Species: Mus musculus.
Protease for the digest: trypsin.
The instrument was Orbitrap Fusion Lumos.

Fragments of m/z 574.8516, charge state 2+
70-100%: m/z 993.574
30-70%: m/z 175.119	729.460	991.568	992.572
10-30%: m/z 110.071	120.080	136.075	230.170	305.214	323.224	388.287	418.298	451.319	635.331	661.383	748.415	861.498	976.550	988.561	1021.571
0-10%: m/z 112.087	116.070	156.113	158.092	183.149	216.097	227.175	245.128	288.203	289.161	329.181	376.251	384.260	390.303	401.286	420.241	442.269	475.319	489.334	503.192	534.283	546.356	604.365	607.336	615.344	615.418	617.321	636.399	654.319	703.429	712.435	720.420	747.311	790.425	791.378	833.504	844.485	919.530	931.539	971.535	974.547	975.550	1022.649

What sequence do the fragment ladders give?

The precursor has m/z 574.8516 and charge 2+, which gives a neutral mass of 1147.689 Da.

y ions in order from the C-terminus, measured from water plus a proton (19.018):
y1 175.119: +156.101 = R
y2 288.203: +113.084 = L/I
y3 401.286: +113.083 = L/I
y5 615.418: +214.132 = a gap that could be L/I + T
y6 729.460: +114.042 = N
From the final y ion to the full peptide (MH+): 419.24 = D with the terminal +304.21

In the b series, reading runs from the N-terminus and begins at a proton (1.007):
b1 420.241: +419.234 = D with the terminal +304.21
b2 534.283: +114.042 = N
b3 635.331: +101.048 = T
b4 748.415: +113.084 = L/I
b5 861.498: +113.083 = L/I
The gap from the last b ion to the whole peptide (MH+, less water) is 269.19, which corresponds to a gap that could be L/I + R

Spectrum assigned to (tmtpro)-DNTLLLR (calc. 1147.689 Da). Caveat: nothing in these steps tells L from I.

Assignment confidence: 99%
Assignments: 112.087 -> imm. R-NH3; 158.092 -> y1-NH3; 175.119 -> y1; 288.203 -> y2; 305.214 -> tag ion; 329.181 -> NTL internal; 384.260 -> y3-NH3; 401.286 -> y3; 420.241 -> b1; 534.283 -> b2; 607.336 -> a3; 615.418 -> y5; 617.321 -> b3-H2O; 635.331 -> b3; 712.435 -> y6-NH3; 720.420 -> a4; 729.460 -> y6; 748.415 -> b4; 833.504 -> a5; 861.498 -> b5